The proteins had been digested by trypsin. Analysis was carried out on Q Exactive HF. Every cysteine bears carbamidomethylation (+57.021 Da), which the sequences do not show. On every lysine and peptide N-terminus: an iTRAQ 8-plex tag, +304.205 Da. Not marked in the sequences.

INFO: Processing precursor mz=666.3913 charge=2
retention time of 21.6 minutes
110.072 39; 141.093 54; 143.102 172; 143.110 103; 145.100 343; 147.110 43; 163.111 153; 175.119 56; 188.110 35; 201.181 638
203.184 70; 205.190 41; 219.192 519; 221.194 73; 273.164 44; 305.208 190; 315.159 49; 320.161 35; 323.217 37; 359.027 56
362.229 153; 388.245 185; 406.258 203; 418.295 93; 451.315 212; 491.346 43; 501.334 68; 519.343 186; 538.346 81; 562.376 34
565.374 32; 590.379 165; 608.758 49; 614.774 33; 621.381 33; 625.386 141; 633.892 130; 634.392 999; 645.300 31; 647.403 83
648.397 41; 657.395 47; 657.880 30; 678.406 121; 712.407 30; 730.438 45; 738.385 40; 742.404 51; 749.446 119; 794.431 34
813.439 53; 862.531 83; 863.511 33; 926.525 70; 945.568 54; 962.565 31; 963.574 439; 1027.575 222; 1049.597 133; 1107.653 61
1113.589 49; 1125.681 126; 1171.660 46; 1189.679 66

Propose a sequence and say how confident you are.
TLAGM[+15.9949]SK - 99%

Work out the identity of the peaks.
- b1, 406.258
- y1, 451.315
- a2, 491.346
- b2-H2O, 501.334
- b2, 519.343
- y2, 538.346
- a3, 562.376
- b3, 590.379
- y3-CH4SO, 621.381
- precursor-CH4SO++, 634.392
- b4, 647.403
- precursor-NH3++, 657.880
- y4-CH4SO, 678.406
- b5-CH4SO, 730.438
- y4, 742.404
- y5-CH4SO, 749.446
- b5, 794.431
- y5, 813.439
- y6-CH4SO, 862.531
- y6, 926.525

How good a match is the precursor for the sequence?
Against the calculated m/z of 666.3943, the error is -4.5 ppm.

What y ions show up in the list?
y1, y2, y4, y5 and y6.